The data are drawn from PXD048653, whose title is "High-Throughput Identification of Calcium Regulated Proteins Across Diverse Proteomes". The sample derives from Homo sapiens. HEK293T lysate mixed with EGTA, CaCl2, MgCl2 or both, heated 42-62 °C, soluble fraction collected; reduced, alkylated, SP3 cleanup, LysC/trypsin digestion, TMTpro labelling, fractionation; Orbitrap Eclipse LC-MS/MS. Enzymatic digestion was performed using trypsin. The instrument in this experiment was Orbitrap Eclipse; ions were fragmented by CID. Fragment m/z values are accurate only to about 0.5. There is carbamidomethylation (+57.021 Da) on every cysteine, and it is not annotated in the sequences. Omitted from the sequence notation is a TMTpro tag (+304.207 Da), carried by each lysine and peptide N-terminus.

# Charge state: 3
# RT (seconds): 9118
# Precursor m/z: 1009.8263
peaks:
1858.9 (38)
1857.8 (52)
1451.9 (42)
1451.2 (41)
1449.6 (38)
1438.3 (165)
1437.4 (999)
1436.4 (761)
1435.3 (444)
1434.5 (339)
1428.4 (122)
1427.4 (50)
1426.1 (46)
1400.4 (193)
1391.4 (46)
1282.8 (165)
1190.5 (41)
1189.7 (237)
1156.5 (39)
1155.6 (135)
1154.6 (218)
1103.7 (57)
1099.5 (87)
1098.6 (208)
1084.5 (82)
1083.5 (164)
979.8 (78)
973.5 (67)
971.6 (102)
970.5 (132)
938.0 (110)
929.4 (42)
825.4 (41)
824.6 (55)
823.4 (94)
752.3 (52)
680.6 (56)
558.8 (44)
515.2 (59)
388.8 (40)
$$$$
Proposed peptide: CGETAFIAPQCEMIPIEWVCRR
Certainty: fairly confident
Runners-up: n/a
Modified residues: only the fixed ones
Formula: C125[13C]7H208N34[15N]2O37S4
Theoretical neutral mass: 3026.4560 Da
Error: +0.4 ppm
Species: Homo sapiens
Measured neutral mass: 3026.457 Da
Order not shown by the fragments: C1-T4, P9-E17, W18-R21
Annotation: 388.8 y5 2+ | 752.3 b4 | 823.4 b5 | 970.5 b6 | 971.6 b6 isotope | 1083.5 b7 | 1084.5 b7 isotope | 1098.6 y8-NH3 | 1099.5 y8-NH3 isotope | 1154.6 b8 | 1155.6 b8 isotope | 1427.4 b21 2+